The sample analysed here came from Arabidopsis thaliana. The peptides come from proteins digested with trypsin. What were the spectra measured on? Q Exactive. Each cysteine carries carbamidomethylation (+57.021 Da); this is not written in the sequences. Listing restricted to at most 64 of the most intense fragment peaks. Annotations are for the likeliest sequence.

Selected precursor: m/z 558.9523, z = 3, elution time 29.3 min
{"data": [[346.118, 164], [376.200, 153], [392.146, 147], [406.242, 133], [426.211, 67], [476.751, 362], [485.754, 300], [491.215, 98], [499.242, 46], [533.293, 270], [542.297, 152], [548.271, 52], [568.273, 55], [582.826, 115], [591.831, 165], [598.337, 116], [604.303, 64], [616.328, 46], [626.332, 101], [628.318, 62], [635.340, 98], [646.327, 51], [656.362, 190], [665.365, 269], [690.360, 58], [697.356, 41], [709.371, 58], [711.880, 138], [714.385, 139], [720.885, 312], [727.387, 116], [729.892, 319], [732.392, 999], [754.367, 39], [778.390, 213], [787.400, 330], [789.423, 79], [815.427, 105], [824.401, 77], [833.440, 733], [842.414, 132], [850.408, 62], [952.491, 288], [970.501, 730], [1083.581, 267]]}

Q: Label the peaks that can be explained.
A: 392.15 -> internal DEF; 476.75 -> y9-H2O++; 485.75 -> y9++; 491.22 -> internal DEFV; 533.29 -> y10-H2O++; 542.30 -> y10++; 582.83 -> y11-H2O++; 591.83 -> y11++; 635.34 -> y6; 656.36 -> y12-H2O++; 665.37 -> y12++; 714.39 -> y7-H2O; 720.89 -> y13-H2O++; 729.89 -> y13++; 732.39 -> y7; 778.39 -> y14-H2O++; 787.40 -> y14++; 815.43 -> y8-H2O; 824.40 -> b7-H2O; 833.44 -> y8; 842.41 -> b7; 952.49 -> y9-H2O; 970.50 -> y9; 1083.58 -> y10

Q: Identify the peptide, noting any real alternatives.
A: TDEFVIHTPTQTASK, very high, 99%

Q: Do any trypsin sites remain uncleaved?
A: Missed sites: 0.

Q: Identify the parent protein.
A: Peroxisomal acyl-coenzyme A oxidase 1 (ACX1, O65202), residues 159 to 173 (other genes whose proteins hold it: 4).